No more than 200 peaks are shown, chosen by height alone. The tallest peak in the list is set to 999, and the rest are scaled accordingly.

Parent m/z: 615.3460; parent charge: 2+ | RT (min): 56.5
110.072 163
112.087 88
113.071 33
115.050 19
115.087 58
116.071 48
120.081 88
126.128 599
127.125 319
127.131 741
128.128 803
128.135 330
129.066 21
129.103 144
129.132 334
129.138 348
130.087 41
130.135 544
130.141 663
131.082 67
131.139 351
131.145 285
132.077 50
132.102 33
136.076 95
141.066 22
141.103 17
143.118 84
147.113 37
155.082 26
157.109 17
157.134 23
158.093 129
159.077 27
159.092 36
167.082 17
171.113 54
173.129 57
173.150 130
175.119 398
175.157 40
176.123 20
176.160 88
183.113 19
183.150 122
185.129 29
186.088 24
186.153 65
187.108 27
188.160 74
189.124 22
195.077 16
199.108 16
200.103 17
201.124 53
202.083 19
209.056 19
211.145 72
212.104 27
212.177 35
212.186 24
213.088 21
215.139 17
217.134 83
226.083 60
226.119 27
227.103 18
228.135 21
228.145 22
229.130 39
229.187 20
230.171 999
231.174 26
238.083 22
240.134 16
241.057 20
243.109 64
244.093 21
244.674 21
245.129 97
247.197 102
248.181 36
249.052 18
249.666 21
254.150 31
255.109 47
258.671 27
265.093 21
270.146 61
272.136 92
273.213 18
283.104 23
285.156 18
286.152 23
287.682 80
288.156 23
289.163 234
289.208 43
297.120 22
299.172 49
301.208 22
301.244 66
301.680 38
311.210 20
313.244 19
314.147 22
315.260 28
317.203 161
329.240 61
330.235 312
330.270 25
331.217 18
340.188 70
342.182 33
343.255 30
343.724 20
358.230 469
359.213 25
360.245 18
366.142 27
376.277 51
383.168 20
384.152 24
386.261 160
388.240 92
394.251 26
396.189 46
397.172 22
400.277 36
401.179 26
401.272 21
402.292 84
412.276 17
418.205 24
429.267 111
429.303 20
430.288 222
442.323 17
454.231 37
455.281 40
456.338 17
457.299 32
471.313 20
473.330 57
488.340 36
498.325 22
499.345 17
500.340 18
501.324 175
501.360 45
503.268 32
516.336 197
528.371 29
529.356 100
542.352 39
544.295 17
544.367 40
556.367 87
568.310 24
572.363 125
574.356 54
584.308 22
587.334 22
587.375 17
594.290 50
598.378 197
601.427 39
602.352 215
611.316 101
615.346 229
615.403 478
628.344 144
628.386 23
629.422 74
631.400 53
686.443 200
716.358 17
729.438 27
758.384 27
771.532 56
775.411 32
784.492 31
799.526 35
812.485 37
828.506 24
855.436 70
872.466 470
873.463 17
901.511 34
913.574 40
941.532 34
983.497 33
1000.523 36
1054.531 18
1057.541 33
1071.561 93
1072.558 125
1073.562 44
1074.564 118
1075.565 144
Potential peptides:
1. (tmt)-QPFPIENR	very strong
Bond coverage: 6 of 7
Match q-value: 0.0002
From protein: Nuclear protein localization protein 4 homolog (Npl4, Q9VBP9)
Position in protein: 505-512
Taxon: Drosophila melanogaster
Precursor neutral mass: 1228.677 Da
Ion assignments: 175.119 is y1 +R, 289.163 is y2 +N, 418.205 is y3 +E, 628.344 is y5 +PI, 775.411 is y6 +F, 872.466 is y7 +P, 358.230 is b1 +(tmt)-Q, 455.281 is b2 +P, 602.352 is b3 +F, 812.485 is b5 +PI, 941.532 is b6 +E, 157.109 is y1-H2O, 158.093 is y1-NH3, 272.136 is y2-NH3, 401.179 is y3-NH3, 611.316 is y5-NH3, 758.384 is y6-NH3, 855.436 is y7-NH3, 330.235 is a1, 574.356 is a3, 784.492 is a5, 615.346 is prec++, 340.188 is internal-PIE, 342.182 is internal-PFP, 454.231 is internal-PIEN, 584.308 is internal-PFPIE, 112.087 is immonium R-NH3, 120.081 is immonium F, 230.171 is whole tag, 126.128 is reporter, 127.125 is reporter, 127.131 is reporter, 128.128 is reporter, 128.135 is reporter, 129.132 is reporter, 129.138 is reporter, 130.135 is reporter, 130.141 is reporter, 131.139 is reporter, 131.145 is reporter, 176.123 is y1 iso1, 231.174 is whole tag iso1, 873.463 is y7 iso1

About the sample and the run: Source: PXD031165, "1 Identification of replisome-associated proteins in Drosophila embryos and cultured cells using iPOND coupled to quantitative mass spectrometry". Taxon: Drosophila melanogaster. enzyme=trypsin. Spectra were acquired by HCD fragmentation.